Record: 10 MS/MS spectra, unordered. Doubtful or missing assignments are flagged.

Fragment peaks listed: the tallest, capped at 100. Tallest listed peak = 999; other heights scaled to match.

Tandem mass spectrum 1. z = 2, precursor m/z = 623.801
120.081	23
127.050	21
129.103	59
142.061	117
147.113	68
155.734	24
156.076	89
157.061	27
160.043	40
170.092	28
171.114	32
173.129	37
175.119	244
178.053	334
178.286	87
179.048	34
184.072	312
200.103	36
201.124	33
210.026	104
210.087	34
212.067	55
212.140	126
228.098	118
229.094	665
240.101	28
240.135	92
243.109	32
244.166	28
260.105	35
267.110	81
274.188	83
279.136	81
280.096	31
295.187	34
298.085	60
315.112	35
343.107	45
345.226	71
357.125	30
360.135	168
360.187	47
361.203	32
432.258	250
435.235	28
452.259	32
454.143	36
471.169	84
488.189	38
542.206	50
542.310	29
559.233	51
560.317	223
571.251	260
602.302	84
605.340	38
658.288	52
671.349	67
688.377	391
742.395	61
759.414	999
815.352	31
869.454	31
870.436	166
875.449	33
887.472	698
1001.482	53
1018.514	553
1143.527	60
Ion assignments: 175.119 is y1 | 274.188 is y2 | 345.226 is y3 | 432.258 is y4 | 560.317 is y5 | 688.377 is y6 | 759.414 is y7 | 887.472 is y8 | 1018.514 is y9 | 229.094 is b2 | 360.135 is b3 | 488.189 is b4 | 559.233 is b5 | 815.352 is b7 | 542.310 is y5-H2O | 671.349 is y6-NH3 | 869.454 is y8-H2O | 435.235 is y8-H2O++ | 1001.482 is y9-NH3 | 212.067 is b2-NH3 | 343.107 is b3-NH3 | 471.169 is b4-NH3 | 542.206 is b5-NH3 | 171.114 is internal AV | 200.103 is internal QA | 260.105 is internal MQ
Matches: {"(cam)-GNMQAQQSAVR": 0.40}
Neutral mass: 1245.587 Da

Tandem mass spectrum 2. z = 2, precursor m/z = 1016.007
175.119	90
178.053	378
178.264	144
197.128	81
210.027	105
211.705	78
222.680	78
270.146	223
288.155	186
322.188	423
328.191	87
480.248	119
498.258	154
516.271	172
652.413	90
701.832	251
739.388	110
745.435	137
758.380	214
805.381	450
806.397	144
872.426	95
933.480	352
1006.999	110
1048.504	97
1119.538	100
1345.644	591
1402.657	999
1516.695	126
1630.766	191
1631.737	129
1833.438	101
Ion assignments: 175.119 is y1 | 322.188 is y2 | 805.381 is y7 | 933.480 is y8 | 1048.504 is y9 | 1119.538 is y10 | 1345.644 is y12 | 1402.657 is y13 | 701.832 is y13++ | 758.380 is y14++ | 1630.766 is y15 | 872.426 is y16++ | 288.155 is b3 | 516.271 is b5 | 270.146 is b3-H2O | 498.258 is b5-H2O | 1006.999 is p-H2O++
Matches: {"TSVIDLGPEADKPEAADFR": 0.99}
Modified residues: none
Intensity explained: 71%
Neutral mass: 2029.999 Da
Residues whose order the peaks leave open: T1-V3, P8-E9, P13-D17

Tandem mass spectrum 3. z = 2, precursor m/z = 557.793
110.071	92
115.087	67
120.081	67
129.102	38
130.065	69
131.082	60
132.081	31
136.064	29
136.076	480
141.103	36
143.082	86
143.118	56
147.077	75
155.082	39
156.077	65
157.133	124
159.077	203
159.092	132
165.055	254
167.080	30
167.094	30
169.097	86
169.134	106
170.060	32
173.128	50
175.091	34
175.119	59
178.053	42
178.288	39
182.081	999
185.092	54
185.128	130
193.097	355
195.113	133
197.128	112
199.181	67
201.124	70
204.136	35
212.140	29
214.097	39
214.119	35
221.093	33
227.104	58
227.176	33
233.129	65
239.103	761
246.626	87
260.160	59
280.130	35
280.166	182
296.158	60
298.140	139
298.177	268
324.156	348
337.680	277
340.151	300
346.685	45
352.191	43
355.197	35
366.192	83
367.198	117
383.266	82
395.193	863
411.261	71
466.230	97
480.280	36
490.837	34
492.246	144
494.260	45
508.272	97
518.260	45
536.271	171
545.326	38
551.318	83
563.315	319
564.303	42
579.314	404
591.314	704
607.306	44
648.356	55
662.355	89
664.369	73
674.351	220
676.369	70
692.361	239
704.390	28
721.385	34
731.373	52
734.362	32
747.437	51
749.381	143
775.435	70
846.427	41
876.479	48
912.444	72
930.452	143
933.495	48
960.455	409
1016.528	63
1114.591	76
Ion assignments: 182.081 is y1 | 239.103 is y2 | 340.151 is y3 | 536.271 is y5 | 607.306 is y6 | 930.452 is y9 | 185.128 is b2 | 508.272 is b5 | 579.314 is b6 | 676.369 is b7 | 775.435 is b8 | 876.479 is b9 | 933.495 is b10 | 221.093 is y2-H2O | 518.260 is y5-H2O | 912.444 is y9-H2O | 157.133 is a2 | 480.280 is a5 | 551.318 is a6 | 747.437 is a8 | 280.130 is internal PEA-H2O | 280.166 is internal PVT-H2O | 298.140 is internal PEA | 298.177 is internal PVT | 324.156 is internal PPE | 355.197 is internal PVTG | 395.193 is internal APPE | 492.246 is internal PPEAP | 494.260 is internal PEAPV | 591.314 is internal PPEAPV | 136.076 is imm. Y
Matches: {"IAPPEAPVTGY": 0.99}
Modified residues: none
Intensity explained: 54%
Neutral mass: 1113.571 Da
Residues whose order the peaks leave open: I1-A2, P3-E5

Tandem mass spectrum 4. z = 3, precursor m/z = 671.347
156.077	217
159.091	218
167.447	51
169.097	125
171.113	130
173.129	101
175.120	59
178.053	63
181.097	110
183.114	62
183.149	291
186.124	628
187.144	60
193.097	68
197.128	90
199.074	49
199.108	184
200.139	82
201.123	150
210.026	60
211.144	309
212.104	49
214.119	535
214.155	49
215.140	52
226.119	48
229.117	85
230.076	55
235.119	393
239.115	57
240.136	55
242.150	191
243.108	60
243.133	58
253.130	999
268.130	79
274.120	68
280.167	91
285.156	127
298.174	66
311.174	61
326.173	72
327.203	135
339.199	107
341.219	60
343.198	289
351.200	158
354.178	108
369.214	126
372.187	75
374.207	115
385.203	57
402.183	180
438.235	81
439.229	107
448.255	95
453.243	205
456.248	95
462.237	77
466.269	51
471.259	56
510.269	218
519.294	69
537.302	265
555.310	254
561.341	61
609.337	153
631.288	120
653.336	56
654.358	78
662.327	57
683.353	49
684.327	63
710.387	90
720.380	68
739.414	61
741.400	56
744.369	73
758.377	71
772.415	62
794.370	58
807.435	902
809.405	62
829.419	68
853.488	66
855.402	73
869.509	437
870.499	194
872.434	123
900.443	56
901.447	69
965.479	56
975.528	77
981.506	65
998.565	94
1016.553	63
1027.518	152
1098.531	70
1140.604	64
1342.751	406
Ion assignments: 156.077 is y1 | 253.130 is y2 | 439.229 is y4 | 510.269 is y5 | 609.337 is y6 | 710.387 is y7 | 807.435 is y8 | 1027.518 is y10 | 1140.604 is y11 | 214.119 is b2 | 285.156 is b3 | 372.187 is b4 | 471.259 is b5 | 631.288 is b6 | 744.369 is b7 | 872.434 is b8 | 235.119 is y2-H2O | 268.130 is b3-NH3 | 354.178 is b4-H2O | 453.243 is b5-H2O | 855.402 is b8-NH3 | 186.124 is a2 | 280.167 is internal PTV-H2O | 298.174 is internal PTV | 369.214 is internal PTVA | 402.183 is internal C(cam)LQ | 456.248 is internal PTVAS | 462.237 is internal QIGY | 555.310 is internal PTVASV
Matches: {"NVASVC(cam)LQIGYPTVASVPH": 0.99}
Modified residues: carbamidomethylation on C6
Intensity explained: 47%
Neutral mass: 2011.019 Da
Residues whose order the peaks leave open: N1-V2, G10-Y11, S16-V17

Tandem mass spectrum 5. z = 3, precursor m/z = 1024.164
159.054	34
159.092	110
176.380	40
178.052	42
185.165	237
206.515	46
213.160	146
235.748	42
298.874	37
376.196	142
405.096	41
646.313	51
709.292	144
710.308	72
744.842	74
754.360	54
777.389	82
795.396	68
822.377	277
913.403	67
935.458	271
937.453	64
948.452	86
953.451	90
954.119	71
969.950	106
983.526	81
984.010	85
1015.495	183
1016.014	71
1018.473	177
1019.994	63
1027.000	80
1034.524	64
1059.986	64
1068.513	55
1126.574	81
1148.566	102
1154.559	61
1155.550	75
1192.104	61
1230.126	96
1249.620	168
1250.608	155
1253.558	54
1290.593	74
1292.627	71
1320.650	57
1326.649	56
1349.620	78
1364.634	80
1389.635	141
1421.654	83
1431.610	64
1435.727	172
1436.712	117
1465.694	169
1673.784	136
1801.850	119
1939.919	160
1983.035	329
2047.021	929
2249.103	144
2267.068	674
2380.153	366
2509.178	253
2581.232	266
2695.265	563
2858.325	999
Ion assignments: no ion series assigned
Matches: no confident match
Neutral mass: 3069.470 Da

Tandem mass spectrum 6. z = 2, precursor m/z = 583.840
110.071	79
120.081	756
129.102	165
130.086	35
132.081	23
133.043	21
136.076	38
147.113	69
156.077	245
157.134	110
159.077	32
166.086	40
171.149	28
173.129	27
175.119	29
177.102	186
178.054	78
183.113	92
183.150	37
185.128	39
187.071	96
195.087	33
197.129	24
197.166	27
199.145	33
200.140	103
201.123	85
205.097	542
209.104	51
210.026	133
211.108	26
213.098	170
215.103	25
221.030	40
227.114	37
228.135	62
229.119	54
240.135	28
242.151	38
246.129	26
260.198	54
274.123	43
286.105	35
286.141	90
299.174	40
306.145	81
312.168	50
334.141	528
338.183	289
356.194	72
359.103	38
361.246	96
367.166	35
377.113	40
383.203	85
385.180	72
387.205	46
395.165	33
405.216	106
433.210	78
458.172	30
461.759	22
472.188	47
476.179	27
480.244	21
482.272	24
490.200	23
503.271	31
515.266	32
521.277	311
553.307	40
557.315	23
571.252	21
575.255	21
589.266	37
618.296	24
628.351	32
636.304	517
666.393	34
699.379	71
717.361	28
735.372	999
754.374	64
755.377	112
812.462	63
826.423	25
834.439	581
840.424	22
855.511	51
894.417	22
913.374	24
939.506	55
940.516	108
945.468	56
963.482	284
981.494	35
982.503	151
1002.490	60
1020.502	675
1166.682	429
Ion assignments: 156.077 is y1 | 213.098 is y2 | 312.168 is y3 | 383.203 is y4 | 482.272 is y5 | 553.307 is y6 | 666.393 is y7 | 826.423 is y8 | 939.506 is y9 | 855.511 is b8 | 195.087 is y2-H2O | 299.174 is b5-NH3++ | 110.071 is imm. H | 133.043 is imm. C(cam)
Matches: {"KVLC(cam)LAVAVGH": 0.90}
Modified residues: carbamidomethylation on C4
Intensity explained: 9%
Neutral mass: 1165.665 Da
Residues whose order the peaks leave open: K1-V2

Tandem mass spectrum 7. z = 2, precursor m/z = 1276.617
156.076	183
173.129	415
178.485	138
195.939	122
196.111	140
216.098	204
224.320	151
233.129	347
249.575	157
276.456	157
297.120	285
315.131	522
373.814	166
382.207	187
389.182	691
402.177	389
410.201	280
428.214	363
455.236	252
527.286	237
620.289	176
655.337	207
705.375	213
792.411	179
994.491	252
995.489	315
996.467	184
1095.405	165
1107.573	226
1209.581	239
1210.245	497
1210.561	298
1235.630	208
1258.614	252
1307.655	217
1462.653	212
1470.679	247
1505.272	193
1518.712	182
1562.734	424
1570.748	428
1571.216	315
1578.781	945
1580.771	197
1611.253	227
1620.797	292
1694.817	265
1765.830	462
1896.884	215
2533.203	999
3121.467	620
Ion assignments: 455.236 is y4 | 705.375 is y6 | 792.411 is y7 | 994.491 is y9 | 1107.573 is y10 | 1235.630 is y11 | 1578.781 is y15 | 315.131 is b3 | 428.214 is b4 | 527.286 is b5 | 655.337 is b6 | 297.120 is b3-H2O | 410.201 is b4-H2O | 216.098 is a2 | 995.489 is y9 13C
Matches: {"ENALVQMADGSQAQLAMSHLNGHK via the M+2 peak": 0.85}
Modified residues: none
Intensity explained: 31%
Neutral mass: 2551.219 Da (M+2 peak)
Residues whose order the peaks leave open: E1-A3, M7-D9, G10-A13, A16-M17, H19-L20, N21-K24

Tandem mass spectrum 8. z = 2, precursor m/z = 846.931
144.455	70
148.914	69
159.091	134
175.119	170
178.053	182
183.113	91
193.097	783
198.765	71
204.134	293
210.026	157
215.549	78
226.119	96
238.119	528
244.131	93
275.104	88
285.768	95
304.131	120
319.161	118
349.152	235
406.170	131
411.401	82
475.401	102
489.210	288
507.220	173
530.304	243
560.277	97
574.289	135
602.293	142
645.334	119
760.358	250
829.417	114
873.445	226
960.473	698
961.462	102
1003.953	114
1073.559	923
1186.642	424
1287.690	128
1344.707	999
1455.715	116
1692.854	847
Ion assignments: 175.119 is y1 | 530.304 is y4 | 645.334 is y5 | 760.358 is y6 | 873.445 is y7 | 960.473 is y8 | 1073.559 is y9 | 1186.642 is y10 | 1287.690 is y11 | 1344.707 is y12 | 349.152 is b2 | 406.170 is b3 | 507.220 is b4 | 489.210 is b4-H2O | 602.293 is b5-H2O | 193.097 is a1 | 1692.854 is p
Matches: {"(cam)-YQGTILSIDDNLQR": 0.75}
Neutral mass: 1691.847 Da

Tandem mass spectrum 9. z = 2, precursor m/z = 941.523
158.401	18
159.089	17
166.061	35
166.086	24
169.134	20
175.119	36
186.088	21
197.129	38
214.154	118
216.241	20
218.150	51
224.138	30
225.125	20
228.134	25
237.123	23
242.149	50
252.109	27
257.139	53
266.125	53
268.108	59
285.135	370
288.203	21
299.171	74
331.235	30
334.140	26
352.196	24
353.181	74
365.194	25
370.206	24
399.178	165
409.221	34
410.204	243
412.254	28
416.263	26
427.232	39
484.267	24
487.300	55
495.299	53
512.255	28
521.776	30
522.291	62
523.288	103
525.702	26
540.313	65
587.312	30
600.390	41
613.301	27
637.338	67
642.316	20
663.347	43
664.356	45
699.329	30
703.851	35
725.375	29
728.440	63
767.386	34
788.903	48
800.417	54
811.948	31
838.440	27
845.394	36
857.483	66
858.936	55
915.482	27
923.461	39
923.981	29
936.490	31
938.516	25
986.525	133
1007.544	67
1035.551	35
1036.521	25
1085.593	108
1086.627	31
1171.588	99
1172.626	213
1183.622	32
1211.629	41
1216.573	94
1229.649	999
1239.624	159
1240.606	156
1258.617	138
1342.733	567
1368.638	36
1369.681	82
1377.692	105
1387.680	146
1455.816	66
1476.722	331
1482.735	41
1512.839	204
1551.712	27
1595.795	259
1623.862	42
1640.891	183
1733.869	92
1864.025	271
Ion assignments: 175.119 is y1 | 288.203 is y2 | 416.263 is y3 | 487.300 is y4 | 728.440 is y6 | 857.483 is y7 | 986.525 is y8 | 1085.593 is y9 | 1172.626 is y10 | 1229.649 is y11 | 1342.733 is y12 | 1455.816 is y13 | 1512.839 is y14 | 1640.891 is y15 | 242.149 is b2 | 370.206 is b3 | 427.232 is b4 | 540.313 is b5 | 1211.629 is y11-H2O | 1623.862 is y15-NH3 | 811.948 is y15-H2O++ | 224.138 is b2-H2O | 225.125 is b2-NH3 | 352.196 is b3-H2O | 353.181 is b3-NH3 | 409.221 is b4-H2O | 410.204 is b4-NH3 | 523.288 is b5-NH3 | 1007.544 is b10-H2O | 214.154 is a2 | 186.088 is internal QG | 299.171 is internal IQG | 412.254 is internal IQGL
Matches: {"QIQGLIGSVEEQLAQLR": 0.99}
Modified residues: none
Intensity explained: 48%
Neutral mass: 1881.031 Da
Residues whose order the peaks leave open: Q1-I2, Q12-L13

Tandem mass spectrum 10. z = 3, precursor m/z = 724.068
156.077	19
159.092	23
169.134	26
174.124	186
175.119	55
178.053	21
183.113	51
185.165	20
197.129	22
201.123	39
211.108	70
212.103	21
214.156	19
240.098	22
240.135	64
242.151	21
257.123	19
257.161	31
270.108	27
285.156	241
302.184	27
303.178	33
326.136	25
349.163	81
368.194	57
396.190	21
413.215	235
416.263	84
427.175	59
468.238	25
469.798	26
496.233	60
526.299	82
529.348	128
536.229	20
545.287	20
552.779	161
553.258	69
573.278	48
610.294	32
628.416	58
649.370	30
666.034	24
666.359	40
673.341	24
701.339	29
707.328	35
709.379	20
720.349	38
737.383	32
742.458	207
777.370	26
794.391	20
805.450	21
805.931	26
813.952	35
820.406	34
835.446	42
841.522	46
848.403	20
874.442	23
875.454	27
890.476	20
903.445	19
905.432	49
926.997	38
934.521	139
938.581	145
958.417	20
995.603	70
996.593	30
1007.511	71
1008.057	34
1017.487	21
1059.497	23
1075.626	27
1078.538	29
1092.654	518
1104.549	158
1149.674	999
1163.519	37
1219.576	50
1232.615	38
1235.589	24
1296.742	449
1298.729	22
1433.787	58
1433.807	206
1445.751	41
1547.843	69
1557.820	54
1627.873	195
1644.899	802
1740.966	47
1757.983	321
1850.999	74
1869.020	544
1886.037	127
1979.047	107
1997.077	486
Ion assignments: 175.119 is y1 | 303.178 is y2 | 416.263 is y3 | 529.348 is y4 | 628.416 is y5 | 742.458 is y6 | 841.522 is y7 | 938.581 is y8 | 469.798 is y8++ | 995.603 is y9 | 1092.654 is y10 | 1149.674 is y11 | 1296.742 is y12 | 1433.807 is y13 | 1547.843 is y14 | 1644.899 is y15 | 1757.983 is y16 | 1886.037 is y17 | 285.156 is b2 | 413.215 is b3 | 526.299 is b4 | 1078.538 is b9 | 1232.615 is b11 | 934.521 is b17++ | 1075.626 is y10-NH3 | 1627.873 is y15-NH3 | 1740.966 is y16-NH3 | 1869.020 is y17-NH3 | 1997.077 is y18-NH3 | 396.190 is b3-NH3 | 1850.999 is b17-NH3 | 1979.047 is b18-NH3 | 257.161 is a2 | 169.134 is internal PV-CO | 197.129 is internal PV | 212.103 is internal PN | 214.156 is internal QL-CO | 242.151 is internal QL | 257.123 is internal QQ | 349.163 is internal PNH | 368.194 is internal GPVN | 496.233 is internal PNHF
Matches: {"(cam)-VQQLPNHFGPGPVNVILQR": 0.70}
Neutral mass: 2169.182 Da

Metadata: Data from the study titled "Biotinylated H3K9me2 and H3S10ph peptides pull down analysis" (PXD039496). Taxonomy: Mus musculus. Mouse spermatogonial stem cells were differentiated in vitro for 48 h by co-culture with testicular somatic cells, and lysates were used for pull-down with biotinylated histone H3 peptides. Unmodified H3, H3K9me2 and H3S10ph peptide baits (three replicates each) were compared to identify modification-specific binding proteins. Digestion of the proteins employed trypsin. MS/MS acquired on Orbitrap Fusion Lumos. The software merged each recognised isotope cluster into one peak at charge 1.